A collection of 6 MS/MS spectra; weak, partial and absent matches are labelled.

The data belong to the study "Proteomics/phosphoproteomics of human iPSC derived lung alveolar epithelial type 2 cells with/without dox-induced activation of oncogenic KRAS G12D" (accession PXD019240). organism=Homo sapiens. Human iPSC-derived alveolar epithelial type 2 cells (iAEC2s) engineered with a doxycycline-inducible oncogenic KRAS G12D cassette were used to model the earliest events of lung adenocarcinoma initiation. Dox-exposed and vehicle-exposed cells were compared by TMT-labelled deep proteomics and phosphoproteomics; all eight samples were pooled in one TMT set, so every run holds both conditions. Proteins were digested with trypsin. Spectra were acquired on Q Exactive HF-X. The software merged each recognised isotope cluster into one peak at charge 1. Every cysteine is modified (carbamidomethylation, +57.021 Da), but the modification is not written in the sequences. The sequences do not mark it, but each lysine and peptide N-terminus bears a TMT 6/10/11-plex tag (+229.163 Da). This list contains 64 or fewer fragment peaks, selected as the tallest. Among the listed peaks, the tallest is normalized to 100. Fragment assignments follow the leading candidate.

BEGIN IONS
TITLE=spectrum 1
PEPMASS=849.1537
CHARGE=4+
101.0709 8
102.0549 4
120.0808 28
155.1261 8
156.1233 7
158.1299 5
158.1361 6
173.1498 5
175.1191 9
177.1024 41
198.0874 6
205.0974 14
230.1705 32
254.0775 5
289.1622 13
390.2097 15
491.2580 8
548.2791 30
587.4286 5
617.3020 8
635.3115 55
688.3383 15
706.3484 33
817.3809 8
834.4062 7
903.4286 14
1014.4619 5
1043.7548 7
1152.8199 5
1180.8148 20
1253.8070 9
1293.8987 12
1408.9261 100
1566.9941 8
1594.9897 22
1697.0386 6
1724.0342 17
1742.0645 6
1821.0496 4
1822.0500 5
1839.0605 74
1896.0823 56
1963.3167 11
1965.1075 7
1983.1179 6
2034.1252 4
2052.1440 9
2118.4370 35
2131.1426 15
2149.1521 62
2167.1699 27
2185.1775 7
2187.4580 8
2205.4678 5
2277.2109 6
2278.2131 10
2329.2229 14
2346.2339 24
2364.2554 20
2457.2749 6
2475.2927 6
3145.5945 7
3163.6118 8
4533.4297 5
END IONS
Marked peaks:
imm. Q	101.0709
imm. E	102.0549
y1	175.1191
cleaved tag	230.1705
y3	289.1622
y4	390.2097
y5	491.2580
y6	548.2791
b1	587.4286
y7-H2O	617.3020
y7	635.3115
y8-H2O	688.3383
y8	706.3484
y9-NH3	817.3809
y9	834.4062
y10-H3PO4	903.4286
b3	1043.7548
a4	1152.8199
b4	1180.8148
b5	1293.8987
b6	1408.9261
a8	1566.9941
b8	1594.9897
b9	1724.0342
b10-H2O	1821.0496
b10-H2O iso1	1822.0500
b10	1839.0605
b11	1896.0823
b12-H2O	1965.1075
b12	1983.1179
b13-H3PO4	2052.1440
b14-H3PO4	2167.1699
Peptide: KVKHLDGEEDGSS(ph)DQS(ph)QASGTTGGR
P(correct): 0.75
Other possibilities: KVKHLDGEEDGS(ph)SDQS(ph)QASGTTGGR - 0.25

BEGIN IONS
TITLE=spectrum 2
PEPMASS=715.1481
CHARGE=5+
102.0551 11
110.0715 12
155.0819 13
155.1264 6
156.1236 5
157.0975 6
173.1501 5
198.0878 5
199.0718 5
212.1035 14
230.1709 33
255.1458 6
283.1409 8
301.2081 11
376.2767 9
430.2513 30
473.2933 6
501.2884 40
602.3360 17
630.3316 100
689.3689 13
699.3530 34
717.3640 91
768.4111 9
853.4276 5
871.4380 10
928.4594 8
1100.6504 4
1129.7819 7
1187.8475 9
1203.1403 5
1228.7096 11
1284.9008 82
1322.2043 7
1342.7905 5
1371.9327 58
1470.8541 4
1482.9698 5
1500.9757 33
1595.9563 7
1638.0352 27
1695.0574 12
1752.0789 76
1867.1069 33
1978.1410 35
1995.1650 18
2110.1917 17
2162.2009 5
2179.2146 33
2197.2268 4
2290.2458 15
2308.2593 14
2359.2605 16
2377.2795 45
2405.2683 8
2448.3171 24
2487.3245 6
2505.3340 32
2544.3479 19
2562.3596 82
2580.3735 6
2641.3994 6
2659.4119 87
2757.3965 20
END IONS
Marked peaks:
imm. E	102.0551
imm. H	110.0715
PG internal	155.0819
PGG internal	212.1035
cleaved tag	230.1709
PGGA internal	283.1409
b1	301.2081
y1	376.2767
b2	430.2513
a3	473.2933
b3	501.2884
a4	602.3360
b4	630.3316
a5	689.3689
b5-H2O	699.3530
b5	717.3640
b7-H2O	853.4276
b7	871.4380
b8	928.4594
y4	1187.8475
y5	1284.9008
y6	1371.9327
y7-H2O	1482.9698
y7	1500.9757
y8	1638.0352
y9	1695.0574
y10	1752.0789
y11	1867.1069
y12-NH3	1978.1410
y12	1995.1650
y13	2110.1917
y14-H3PO4	2179.2146
y15-H3PO4	2308.2593
y20-H3PO4	2757.3965
Peptide: AEAESPGGAS(ph)ES(ph)DQDGGHESPPKKK
P(correct): 0.99
Precursor mass error: -0.3 ppm
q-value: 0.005

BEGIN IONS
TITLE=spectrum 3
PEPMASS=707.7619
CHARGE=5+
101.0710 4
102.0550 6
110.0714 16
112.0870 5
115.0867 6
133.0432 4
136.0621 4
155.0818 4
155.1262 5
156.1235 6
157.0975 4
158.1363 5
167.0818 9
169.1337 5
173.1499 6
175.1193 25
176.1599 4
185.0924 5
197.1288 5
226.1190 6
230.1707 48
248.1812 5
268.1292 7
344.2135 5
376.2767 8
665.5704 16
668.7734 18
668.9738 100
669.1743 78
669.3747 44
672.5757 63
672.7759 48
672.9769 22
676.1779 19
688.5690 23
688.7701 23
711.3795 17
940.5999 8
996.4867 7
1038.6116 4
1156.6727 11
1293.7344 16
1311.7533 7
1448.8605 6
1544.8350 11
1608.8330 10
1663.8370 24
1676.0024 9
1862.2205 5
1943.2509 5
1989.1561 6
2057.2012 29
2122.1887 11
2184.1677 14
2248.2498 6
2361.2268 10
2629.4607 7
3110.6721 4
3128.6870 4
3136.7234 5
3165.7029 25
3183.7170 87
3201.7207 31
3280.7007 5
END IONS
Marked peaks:
imm. Q	101.0710
imm. E	102.0550
imm. H	110.0714
imm. R-NH3	112.0870
imm. C(cam)	133.0432
y1	175.1193
cleaved tag	230.1707
b1	344.2135
y6-H3PO4	711.3795
b5-H3PO4	940.5999
b7-H3PO4	1156.6727
b8-H3PO4	1293.7344
y14-H3PO4	1663.8370
b11-H3PO4	1676.0024
Peptide: NLGKS(ph)SEHLLRPSQVCPQRPLS(ph)QER
P(correct): 0.50
Other possibilities: NLGKSS(ph)EHLLRPSQVCPQRPLS(ph)QER - 0.30; NLGKS(ph)SEHLLRPS(ph)QVCPQRPLSQER - 0.05; none of these - 0.15

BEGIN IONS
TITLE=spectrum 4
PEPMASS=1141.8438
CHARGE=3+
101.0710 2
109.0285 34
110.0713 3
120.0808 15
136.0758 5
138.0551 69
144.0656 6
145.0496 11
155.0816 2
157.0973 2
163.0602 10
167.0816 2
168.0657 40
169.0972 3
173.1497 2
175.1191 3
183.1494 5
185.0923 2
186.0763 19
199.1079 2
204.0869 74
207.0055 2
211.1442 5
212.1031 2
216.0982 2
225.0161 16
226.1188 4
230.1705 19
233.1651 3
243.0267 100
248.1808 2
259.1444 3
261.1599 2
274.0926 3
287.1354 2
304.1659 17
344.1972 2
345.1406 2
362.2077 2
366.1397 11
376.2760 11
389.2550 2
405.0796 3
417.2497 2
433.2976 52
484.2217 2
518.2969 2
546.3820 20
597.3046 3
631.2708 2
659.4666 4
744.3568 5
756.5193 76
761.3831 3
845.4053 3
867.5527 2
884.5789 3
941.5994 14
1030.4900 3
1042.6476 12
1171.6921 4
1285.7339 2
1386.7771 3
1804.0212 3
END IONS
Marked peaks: no assignments
Peptide: unassigned

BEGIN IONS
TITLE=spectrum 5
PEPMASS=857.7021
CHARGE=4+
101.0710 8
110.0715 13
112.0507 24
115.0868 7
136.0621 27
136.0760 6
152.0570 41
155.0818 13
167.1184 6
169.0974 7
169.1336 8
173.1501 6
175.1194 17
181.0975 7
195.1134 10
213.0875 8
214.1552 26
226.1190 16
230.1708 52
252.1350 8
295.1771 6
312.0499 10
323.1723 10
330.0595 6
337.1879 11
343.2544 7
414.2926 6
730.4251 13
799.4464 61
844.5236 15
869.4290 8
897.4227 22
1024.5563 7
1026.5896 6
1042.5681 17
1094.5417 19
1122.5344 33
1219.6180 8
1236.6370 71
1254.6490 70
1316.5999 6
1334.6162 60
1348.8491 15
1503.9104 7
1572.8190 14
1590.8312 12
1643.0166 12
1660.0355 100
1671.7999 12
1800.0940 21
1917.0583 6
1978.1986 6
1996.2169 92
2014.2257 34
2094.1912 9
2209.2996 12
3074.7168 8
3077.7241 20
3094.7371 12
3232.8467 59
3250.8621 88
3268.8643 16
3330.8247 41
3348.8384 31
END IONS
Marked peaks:
imm. Q	101.0710
y1	175.1194
PD internal	213.0875
PQ internal	226.1190
cleaved tag	230.1708
PQP internal	323.1723
b1	343.2544
b2	414.2926
b4	730.4251
b5-H3PO4	799.4464
y5	844.5236
a5	869.4290
b5	897.4227
b7-H3PO4	1024.5563
a7	1094.5417
b7	1122.5344
b9-H3PO4	1236.6370
b9-H2O	1316.5999
b9	1334.6162
y7	1348.8491
y10-NH3	1643.0166
y10	1660.0355
y12-H3PO4	1800.0940
y14-H3PO4	1996.2169
y14	2094.1912
Peptide: IACRS(ph)PQPDPVGT(ph)PTIFKPQSKR
P(correct): 0.98
Precursor mass error: -1.9 ppm
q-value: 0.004

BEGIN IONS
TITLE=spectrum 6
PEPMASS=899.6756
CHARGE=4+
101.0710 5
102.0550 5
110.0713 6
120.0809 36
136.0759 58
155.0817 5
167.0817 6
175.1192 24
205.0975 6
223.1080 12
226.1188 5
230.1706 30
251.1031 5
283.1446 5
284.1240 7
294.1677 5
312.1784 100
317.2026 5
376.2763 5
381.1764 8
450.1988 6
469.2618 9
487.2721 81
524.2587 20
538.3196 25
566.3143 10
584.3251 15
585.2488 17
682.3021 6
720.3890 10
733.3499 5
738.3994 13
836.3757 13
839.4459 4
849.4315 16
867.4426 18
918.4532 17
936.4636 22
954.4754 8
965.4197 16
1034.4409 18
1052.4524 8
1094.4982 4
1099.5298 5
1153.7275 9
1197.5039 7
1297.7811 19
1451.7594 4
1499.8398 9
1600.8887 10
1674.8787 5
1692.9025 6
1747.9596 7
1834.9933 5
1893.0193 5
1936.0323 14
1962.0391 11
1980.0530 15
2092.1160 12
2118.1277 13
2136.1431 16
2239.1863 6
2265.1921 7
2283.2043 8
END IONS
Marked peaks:
imm. Q	101.0710
imm. E	102.0550
imm. H	110.0713
imm. F	120.0809
imm. Y	136.0759
PG internal	155.0817
y1	175.1192
FG internal	205.0975
SY-CO internal	223.1080
cleaved tag	230.1706
SY internal	251.1031
PGE internal	284.1240
y2-H2O	294.1677
y2	312.1784
b1	317.2026
PPGE internal	381.1764
b3-H3PO4	487.2721
y4	524.2587
b4-H3PO4	584.3251
b3	585.2488
b4	682.3021
b6-H3PO4	738.3994
b6	836.3757
b7-H3PO4	867.4426
b8-H3PO4	954.4754
b7	965.4197
b8-H2O	1034.4409
b8	1052.4524
y10-H3PO4	1094.4982
b9-H2O	1197.5039
y11-H3PO4	1451.7594
y13-H3PO4	1692.9025
y15-H3PO4	1893.0193
y16-H3PO4	1980.0530
y18-H3PO4	2136.1431
y19-H3PO4	2283.2043
Peptide: SST(ph)PPGESYFGVSSLQLKGQSQTS(ph)PDHR
P(correct): 0.45
Other possibilities: SS(ph)TPPGESYFGVSSLQLKGQSQTS(ph)PDHR - 0.15; SST(ph)PPGESYFGVSSLQLKGQS(ph)QTSPDHR - 0.15; SST(ph)PPGESYFGVSSLQLKGQSQT(ph)SPDHR - 0.10; none of these - 0.15